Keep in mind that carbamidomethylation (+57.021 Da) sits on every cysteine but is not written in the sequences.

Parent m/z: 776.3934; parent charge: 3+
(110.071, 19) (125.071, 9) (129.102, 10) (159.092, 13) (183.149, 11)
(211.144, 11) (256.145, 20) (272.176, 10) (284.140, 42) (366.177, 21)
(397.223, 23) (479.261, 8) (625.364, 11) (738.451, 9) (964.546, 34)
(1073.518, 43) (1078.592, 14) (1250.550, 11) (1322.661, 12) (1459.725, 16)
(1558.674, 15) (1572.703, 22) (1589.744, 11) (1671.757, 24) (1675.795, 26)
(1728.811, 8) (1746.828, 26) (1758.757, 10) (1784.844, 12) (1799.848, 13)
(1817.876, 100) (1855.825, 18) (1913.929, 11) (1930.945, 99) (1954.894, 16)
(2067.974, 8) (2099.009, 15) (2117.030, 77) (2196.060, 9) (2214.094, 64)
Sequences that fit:
1. IPWIAASEHEDNPELHEVLK [firm]
PTMs: none
Chemical formula: C105H159N27O33
Error: -0.4 ppm
Backbone bonds with an ion: 13 of 19
Residues whose order the peaks leave open: S7-E8, E10-D11, P13-E14, H16-V18, L19-K20
Annotation:
| m/z | ion |
|---|---|
| 625.364 | y5 |
| 738.451 | y6 |
| 964.546 | y8 |
| 1078.592 | y9 |
| 1322.661 | y11 |
| 1459.725 | y12 |
| 1675.795 | y14 |
| 1746.828 | y15 |
| 1817.876 | y16 |
| 1930.945 | y17 |
| 2117.030 | y18 |
| 2214.094 | y19 |
| 211.144 | b2 |
| 397.223 | b3 |
| 2067.974 | b18 |
| 129.102 | y1-H2O |
| 1728.811 | y15-H2O |
| 1799.848 | y16-H2O |
| 1913.929 | y17-NH3 |
| 2099.009 | y18-H2O |
| 2196.060 | y19-H2O |
| 1572.703 | b14-NH3 |
| 183.149 | a2 |
| 256.145 | int. PW-CO |
| 284.140 | int. PW |
| 366.177 | int. HEV |
| 479.261 | int. LHEV |
| 110.071 | imm(H) |
| 159.092 | imm(W) |

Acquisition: The proteins had been digested by trypsin. Mass spectrometer used: Orbitrap Exploris 480.